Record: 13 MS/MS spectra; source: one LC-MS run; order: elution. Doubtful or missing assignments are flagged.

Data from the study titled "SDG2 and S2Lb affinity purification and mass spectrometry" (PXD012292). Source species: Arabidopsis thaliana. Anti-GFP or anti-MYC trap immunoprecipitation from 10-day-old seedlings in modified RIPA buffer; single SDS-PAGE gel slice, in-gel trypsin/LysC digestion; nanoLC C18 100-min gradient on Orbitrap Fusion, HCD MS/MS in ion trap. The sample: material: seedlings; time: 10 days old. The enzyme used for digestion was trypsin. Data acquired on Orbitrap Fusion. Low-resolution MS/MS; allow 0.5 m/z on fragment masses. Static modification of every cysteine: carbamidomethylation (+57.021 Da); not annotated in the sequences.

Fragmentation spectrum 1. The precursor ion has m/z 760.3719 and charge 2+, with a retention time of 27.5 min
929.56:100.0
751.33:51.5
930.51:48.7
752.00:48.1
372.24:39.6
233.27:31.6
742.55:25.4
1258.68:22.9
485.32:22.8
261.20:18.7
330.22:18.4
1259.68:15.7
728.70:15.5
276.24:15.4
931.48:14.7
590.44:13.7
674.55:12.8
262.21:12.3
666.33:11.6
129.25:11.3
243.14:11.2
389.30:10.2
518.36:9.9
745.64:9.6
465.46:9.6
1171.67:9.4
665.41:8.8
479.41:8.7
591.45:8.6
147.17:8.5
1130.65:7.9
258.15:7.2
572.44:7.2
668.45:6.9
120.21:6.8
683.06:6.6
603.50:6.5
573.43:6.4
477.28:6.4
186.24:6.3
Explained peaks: 147.17 (y1+), 262.21 (y2+), 603.50 (y5+), 674.55 (y6+), 929.56 (y9+), 465.46 (y9++), 1259.68 (y13+), 261.20 (b2+), 1258.68 (b13+), 129.25 (y1-H2O+), 243.14 (b2-H2O+), 330.22 (b3-H2O+), 233.27 (a2+), 751.33 (parent-H2O++), 930.51 (y9+ iso1)
Ranked matches:
  FLSGGQ(+0.98)PGTAQNVDK (prob. 55%)
  FLSGGQPGTAQNVDK via the M+1 peak (prob. 15%)
  FLSGGQPGTAQN(+0.98)VDK (prob. 10%)
  FLSGGQPGTAQ(+0.98)NVDK (prob. 5%)
  anything else (prob. 15%)

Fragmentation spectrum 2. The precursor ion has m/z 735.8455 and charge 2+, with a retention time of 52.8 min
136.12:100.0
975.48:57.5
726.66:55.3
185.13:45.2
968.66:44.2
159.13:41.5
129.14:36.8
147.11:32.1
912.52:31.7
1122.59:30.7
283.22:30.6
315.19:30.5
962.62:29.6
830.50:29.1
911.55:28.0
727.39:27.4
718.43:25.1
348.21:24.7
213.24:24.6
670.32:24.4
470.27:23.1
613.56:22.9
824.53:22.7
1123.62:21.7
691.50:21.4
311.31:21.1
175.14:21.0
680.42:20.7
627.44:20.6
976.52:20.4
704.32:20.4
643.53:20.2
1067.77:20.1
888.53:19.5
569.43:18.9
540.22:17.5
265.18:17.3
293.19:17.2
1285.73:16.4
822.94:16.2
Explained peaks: 147.11 (y1+), 470.27 (y3+), 569.43 (y4+), 670.32 (y5+), 888.53 (y7+), 975.48 (y8+), 1122.59 (y9+), 1285.73 (y10+), 643.53 (y10++), 185.13 (b2+), 348.21 (b3+), 129.14 (y1-H2O+), 293.19 (y2-NH3+), 726.66 (parent-H2O++), 136.12 (imm(Y)), 976.52 (y8+ iso1), 1123.62 (y9+ iso1)
Ranked matches:
  LAYFSAM(+15.99)TVCYK via the M+1 peak (prob. 99%)
Backbone bonds with an ion: 8 of 11

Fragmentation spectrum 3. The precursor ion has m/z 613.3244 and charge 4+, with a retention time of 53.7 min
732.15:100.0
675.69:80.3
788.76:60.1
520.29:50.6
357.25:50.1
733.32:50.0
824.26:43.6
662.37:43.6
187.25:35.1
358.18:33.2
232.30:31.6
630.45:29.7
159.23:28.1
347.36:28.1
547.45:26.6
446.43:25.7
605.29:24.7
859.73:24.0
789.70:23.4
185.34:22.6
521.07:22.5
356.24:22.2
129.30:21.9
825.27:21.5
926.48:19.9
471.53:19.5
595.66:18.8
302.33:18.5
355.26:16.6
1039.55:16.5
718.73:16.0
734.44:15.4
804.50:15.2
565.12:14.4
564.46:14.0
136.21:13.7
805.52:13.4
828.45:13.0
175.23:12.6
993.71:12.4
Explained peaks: 175.23 (y1+), 232.30 (y2+), 347.36 (y3+), 446.43 (y4+), 547.45 (y5+), 662.37 (y6+), 804.50 (y8+), 675.69 (b13++), 732.15 (b14++), 824.26 (b16++), 859.73 (b17++), 788.76 (b15++ or y23+++)
Ranked matches:
  SGKPIASICHGQLILAAADTVN(+0.98)GR (prob. 98%)
Backbone bonds with an ion: 10 of 23

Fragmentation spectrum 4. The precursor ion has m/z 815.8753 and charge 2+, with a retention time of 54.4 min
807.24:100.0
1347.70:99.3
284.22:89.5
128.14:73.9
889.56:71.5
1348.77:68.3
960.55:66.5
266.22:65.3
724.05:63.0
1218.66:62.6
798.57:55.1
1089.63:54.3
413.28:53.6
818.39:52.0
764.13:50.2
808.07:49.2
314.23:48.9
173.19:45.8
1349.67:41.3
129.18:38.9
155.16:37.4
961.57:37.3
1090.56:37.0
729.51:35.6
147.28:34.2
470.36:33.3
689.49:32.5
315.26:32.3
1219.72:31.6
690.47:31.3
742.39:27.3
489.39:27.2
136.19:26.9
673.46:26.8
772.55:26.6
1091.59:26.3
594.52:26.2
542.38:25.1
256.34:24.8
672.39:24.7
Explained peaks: 147.28 (y1+), 489.39 (y5+), 689.49 (y7+), 818.39 (y8+), 889.56 (y9+), 960.55 (y10+), 1089.63 (y11+), 1218.66 (y12+), 1347.70 (y13+), 284.22 (b2+), 413.28 (b3+), 542.38 (b4+), 742.39 (b6+), 672.39 (y7-NH3+), 266.22 (b2-H2O+), 128.14 (a1+), 256.34 (a2+), 807.24 (parent-H2O++), 961.57 (y10+ iso1), 1090.56 (y11+ iso1), 1219.72 (y12+ iso1), 1348.77 (y13+ iso1)
Ranked matches:
  (+42.01)-LQEEEAAEEAAEAAK (prob. 80%)
  anything else (prob. 20%)

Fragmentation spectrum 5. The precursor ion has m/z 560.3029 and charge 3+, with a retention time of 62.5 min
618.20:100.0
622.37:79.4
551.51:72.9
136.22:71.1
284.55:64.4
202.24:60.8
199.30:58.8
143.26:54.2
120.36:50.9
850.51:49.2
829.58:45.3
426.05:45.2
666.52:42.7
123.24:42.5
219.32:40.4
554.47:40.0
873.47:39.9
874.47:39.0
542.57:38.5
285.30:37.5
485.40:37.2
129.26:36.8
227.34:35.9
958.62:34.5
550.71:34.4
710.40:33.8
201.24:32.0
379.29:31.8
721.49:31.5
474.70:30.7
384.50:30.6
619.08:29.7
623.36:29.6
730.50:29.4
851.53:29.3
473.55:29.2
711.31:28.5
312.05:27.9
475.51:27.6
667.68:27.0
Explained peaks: 666.52 (y6+), 829.58 (y7+), 958.62 (y8+), 622.37 (b7+), 312.05 (b7++), 721.49 (b8+), 850.51 (b9+), 426.05 (b9++), 710.40 (b14++), 379.29 (y3-H2O+), 554.47 (parent-H2O+++), 136.22 (imm(Y)), 623.36 (b7+ iso1), 851.53 (b9+ iso1)
Ranked matches:
  (+42.01)-HSGVGAAVEYAVVHLK (prob. 50%)
  anything else (prob. 50%)

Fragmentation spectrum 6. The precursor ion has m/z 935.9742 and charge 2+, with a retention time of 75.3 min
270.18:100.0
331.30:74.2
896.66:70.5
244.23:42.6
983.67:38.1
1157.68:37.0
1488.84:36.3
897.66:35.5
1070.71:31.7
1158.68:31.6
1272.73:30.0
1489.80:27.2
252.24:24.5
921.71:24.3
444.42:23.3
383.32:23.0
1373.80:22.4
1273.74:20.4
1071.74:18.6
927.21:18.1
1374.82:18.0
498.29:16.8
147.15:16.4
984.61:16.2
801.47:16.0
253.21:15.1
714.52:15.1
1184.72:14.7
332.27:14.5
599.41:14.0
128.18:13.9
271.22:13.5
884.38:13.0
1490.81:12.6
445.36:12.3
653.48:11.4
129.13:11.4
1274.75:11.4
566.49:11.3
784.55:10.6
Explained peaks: 147.15 (y1+), 244.23 (y2+), 331.30 (y3+), 444.42 (y4+), 896.66 (y8+), 983.67 (y9+), 1070.71 (y10+), 1157.68 (y11+), 1272.73 (y12+), 1373.80 (y13+), 1488.84 (y14+), 270.18 (b2+), 383.32 (b3+), 498.29 (b4+), 599.41 (b5+), 714.52 (b6+), 801.47 (b7+), 653.48 (y6-H2O+), 252.24 (b2-H2O+), 784.55 (b7-NH3+), 128.18 (a1+), 927.21 (parent-H2O++), 897.66 (y8+ iso1), 984.61 (y9+ iso1), 1071.74 (y10+ iso1), 1158.68 (y11+ iso1), 1273.74 (y12+ iso1), 1374.82 (y13+ iso1), 1489.80 (y14+ iso1)
Ranked matches:
  (+42.01)-LNIDTDSSSPQNIISPK (prob. 60%)
  anything else (prob. 40%)

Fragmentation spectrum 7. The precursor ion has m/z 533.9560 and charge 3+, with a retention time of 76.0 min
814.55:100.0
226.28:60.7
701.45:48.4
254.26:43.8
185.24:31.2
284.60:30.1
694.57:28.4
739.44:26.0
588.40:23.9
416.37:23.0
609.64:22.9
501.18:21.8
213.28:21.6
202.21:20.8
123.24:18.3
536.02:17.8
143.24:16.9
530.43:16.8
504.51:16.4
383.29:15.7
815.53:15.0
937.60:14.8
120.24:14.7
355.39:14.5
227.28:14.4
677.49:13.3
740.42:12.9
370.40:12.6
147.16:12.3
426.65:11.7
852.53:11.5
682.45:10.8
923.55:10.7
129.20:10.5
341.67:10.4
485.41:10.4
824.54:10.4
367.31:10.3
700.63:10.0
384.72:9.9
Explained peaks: 147.16 (y1+), 416.37 (y4+), 682.45 (y6+), 739.44 (y7+), 370.40 (y7++), 852.53 (y8+), 923.55 (y9+), 536.02 (y10++), 609.64 (y11++), 694.57 (y13++), 213.28 (b2+), 383.29 (b4+), 530.43 (b5+), 677.49 (b6+), 129.20 (y1-H2O+), 185.24 (a2+), 120.24 (imm(F)), 740.42 (y7+ iso1)
Ranked matches:
  (+26.02)-VSGLFFAIGHEPATK (prob. 85%)
  anything else (prob. 15%)
Backbone bonds with an ion: 9 of 14

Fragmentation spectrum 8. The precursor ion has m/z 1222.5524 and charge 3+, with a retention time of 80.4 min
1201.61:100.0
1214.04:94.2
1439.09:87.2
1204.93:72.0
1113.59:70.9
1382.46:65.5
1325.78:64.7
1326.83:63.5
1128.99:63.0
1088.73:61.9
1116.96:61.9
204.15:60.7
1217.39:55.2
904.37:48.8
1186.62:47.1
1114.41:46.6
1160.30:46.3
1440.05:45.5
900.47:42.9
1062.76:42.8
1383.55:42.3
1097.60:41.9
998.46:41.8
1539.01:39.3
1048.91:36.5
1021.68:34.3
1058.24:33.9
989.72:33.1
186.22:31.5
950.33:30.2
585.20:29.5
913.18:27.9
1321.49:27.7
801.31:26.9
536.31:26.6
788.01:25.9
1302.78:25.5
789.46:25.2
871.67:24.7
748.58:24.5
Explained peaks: none
Ranked matches: not identified

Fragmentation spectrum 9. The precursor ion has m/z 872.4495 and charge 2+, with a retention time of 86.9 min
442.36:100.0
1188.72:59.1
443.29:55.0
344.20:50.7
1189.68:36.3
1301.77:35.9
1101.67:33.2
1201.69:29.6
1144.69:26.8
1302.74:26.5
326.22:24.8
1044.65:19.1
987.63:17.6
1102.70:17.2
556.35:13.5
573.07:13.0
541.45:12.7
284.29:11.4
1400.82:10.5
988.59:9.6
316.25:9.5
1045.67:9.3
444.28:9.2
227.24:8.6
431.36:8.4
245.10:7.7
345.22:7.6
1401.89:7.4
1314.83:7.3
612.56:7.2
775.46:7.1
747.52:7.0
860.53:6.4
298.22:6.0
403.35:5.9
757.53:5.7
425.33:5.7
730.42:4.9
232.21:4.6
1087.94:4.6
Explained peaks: 232.21 (y2+), 442.36 (y4+), 541.45 (y5+), 612.56 (y6+), 775.46 (y7+), 987.63 (y9+), 1044.65 (y10+), 1101.67 (y11+), 1188.72 (y12+), 1301.77 (y13+), 1400.82 (y14+), 245.10 (b2+), 344.20 (b3+), 556.35 (b5+), 1302.74 (b13+), 227.24 (b2-H2O+), 326.22 (b3-H2O+), 316.25 (a3+), 988.59 (y9+ iso1), 1045.67 (y10+ iso1), 1102.70 (y11+ iso1), 1189.68 (y12+ iso1), 1401.89 (y14+ iso1)
Ranked matches:
  (+42.01)-DSVVLSGGPDYAVPLGR (prob. 80%)
  anything else (prob. 20%)

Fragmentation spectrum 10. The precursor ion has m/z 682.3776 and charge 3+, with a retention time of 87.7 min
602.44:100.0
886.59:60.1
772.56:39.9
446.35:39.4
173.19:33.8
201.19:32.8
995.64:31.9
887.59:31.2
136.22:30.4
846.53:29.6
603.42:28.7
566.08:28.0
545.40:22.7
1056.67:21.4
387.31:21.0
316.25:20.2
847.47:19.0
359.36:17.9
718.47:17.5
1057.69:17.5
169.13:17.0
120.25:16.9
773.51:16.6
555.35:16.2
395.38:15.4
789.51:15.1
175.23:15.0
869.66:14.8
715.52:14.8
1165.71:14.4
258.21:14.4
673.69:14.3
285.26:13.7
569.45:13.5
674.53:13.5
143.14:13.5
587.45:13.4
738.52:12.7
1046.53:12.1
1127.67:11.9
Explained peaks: 175.23 (y1+), 359.36 (y3+), 446.35 (y4+), 545.40 (y5+), 602.44 (y6+), 715.52 (y7+), 772.56 (y8+), 886.59 (y9+), 1056.67 (y11+), 1127.67 (y12+), 201.19 (b2+), 587.45 (b6+), 1046.53 (b11+), 555.35 (y12-H2O++), 569.45 (b6-H2O+), 173.19 (a2+), 120.25 (imm(F)), 136.22 (imm(Y)), 603.42 (y6+ iso1), 773.51 (y8+ iso1), 887.59 (y9+ iso1), 1057.69 (y11+ iso1)
Ranked matches:
  VTPAFAPAYAGINGLGVSLAR (prob. 99%)
Backbone bonds with an ion: 13 of 20

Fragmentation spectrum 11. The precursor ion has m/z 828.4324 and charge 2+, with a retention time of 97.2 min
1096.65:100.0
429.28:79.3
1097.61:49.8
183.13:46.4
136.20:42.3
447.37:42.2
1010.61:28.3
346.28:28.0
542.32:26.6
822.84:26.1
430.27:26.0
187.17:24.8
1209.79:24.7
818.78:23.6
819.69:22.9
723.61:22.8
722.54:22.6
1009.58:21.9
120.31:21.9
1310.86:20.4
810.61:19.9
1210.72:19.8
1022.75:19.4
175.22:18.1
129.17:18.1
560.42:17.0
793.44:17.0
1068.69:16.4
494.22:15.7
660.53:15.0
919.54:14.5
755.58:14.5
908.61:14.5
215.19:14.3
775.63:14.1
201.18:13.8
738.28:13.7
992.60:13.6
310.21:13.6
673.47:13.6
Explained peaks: 310.21 (y2+), 722.54 (y6+), 793.44 (y7+), 908.61 (y8+), 1009.58 (y9+), 1096.65 (y10+), 1209.79 (y11+), 1310.86 (y12+), 183.13 (b2+), 346.28 (b3+), 447.37 (b4+), 560.42 (b5+), 129.17 (y1-H2O+), 775.63 (y7-H2O+), 992.60 (y9-NH3+), 429.28 (b4-H2O+), 542.32 (b5-H2O+), 136.20 (imm(Y)), 430.27 (b4-H2O+ iso1), 1097.61 (y10+ iso1), 1210.72 (y11+ iso1)
Ranked matches:
  (+26.02)-VGYTISTDALDALYK (prob. 85%)
  anything else (prob. 15%)
Backbone bonds with an ion: 9 of 14

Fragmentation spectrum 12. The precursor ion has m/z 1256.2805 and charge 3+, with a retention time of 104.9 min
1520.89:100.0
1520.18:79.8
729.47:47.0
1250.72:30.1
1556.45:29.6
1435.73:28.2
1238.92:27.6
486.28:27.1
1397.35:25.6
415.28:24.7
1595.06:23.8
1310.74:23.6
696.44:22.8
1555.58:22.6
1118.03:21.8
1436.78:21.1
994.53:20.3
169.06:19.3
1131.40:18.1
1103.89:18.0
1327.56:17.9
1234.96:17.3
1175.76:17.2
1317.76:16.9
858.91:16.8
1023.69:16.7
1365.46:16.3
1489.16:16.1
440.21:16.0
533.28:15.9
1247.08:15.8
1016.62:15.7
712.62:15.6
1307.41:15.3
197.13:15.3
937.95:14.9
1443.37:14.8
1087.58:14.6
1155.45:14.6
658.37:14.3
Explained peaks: 1016.62 (y9+), 1250.72 (y11+), 1238.92 (y21++), 1435.73 (y25++), 1520.18 (y27++), 1555.58 (y28++), 440.21 (b4+), 658.37 (b6+), 729.47 (b7+), 994.53 (b10+), 1520.89 (y14-NH3+), 1489.16 (b27-H2O++)
Ranked matches:
  NEPVFAAPAPIIAPYWSEEM(+15.99)GTEAYDEAIEALKK (prob. 25%)
  NEPVFAAPAPIIAPYW(+15.99)SEEMGTEAYDEAIEALKK (prob. 10%)
  anything else (prob. 65%)

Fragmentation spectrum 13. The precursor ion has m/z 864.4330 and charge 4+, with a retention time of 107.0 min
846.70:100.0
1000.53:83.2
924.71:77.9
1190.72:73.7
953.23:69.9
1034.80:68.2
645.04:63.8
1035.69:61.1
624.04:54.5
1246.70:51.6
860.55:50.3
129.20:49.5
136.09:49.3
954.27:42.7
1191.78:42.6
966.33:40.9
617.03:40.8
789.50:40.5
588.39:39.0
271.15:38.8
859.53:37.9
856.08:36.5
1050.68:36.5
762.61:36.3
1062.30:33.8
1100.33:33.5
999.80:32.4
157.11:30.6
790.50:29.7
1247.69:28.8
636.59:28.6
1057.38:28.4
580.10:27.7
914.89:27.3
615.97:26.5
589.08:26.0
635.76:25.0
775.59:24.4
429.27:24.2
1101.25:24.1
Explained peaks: 1050.68 (y7+), 1246.70 (y9+), 624.04 (y9++), 617.03 (y14+++), 1034.80 (y16++), 1000.53 (y24+++), 1062.30 (y25+++), 1100.33 (y26+++), 271.15 (b3+), 775.59 (b13++), 966.33 (b17++), 588.39 (y4-H2O+), 129.20 (a2+), 429.27 (a4+), 157.11 (b2+ or y1-H2O+), 136.09 (imm(Y)), 1247.69 (y9+ iso1)
Ranked matches:
  GVNWTSIRPVYIYGPLNYN(+0.98)PVEEWFFHR (prob. 40%)
  GVNWTSIRPVYIYGPLN(+0.98)YNPVEEWFFHR (prob. 35%)
  GVNWTSIRPVYIYGPLNYNPVEEWFFHR via the M+1 peak (prob. 10%)
  anything else (prob. 15%)